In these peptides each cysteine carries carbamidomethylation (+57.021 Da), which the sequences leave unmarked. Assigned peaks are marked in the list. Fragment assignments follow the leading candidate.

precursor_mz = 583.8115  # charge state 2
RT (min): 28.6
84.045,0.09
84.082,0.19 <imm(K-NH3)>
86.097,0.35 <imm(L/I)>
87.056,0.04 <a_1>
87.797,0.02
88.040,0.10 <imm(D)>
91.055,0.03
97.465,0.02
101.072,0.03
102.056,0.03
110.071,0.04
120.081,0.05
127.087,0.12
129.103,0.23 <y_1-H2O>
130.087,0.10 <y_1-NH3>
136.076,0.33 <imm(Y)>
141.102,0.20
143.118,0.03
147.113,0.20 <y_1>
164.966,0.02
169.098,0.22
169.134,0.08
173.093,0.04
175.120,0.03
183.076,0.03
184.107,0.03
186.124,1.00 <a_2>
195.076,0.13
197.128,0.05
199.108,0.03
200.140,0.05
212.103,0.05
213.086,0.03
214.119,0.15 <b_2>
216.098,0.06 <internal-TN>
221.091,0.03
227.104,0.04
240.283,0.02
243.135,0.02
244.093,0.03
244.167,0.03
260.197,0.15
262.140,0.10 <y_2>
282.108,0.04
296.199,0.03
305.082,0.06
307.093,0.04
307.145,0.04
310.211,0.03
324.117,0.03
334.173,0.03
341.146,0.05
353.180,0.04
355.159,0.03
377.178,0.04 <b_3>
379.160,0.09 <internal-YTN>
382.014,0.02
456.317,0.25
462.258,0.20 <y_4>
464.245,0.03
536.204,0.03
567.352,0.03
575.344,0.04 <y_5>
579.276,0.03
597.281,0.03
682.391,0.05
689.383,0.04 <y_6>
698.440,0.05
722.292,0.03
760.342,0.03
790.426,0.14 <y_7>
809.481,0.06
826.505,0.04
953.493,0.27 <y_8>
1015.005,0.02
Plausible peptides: {"NVYTNISLDK": "almost certain, 99%"}
Molecular formula: C51H83N13O18
Monoisotopic mass: 1165.5979 Da
Matched intensity: 56%
Species: Sordaria macrospora
Precursor neutral mass: 1165.608 Da
Residues the ladder does not order: N1-V2, S7-L8

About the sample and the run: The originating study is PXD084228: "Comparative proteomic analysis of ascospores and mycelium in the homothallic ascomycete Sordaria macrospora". Sample from Sordaria macrospora. Conditions of this sample: genotype: wild type; medium: SWG medium. The proteins were cleaved with trypsin. Fragment spectra were generated by HCD and measured on Q Exactive HF.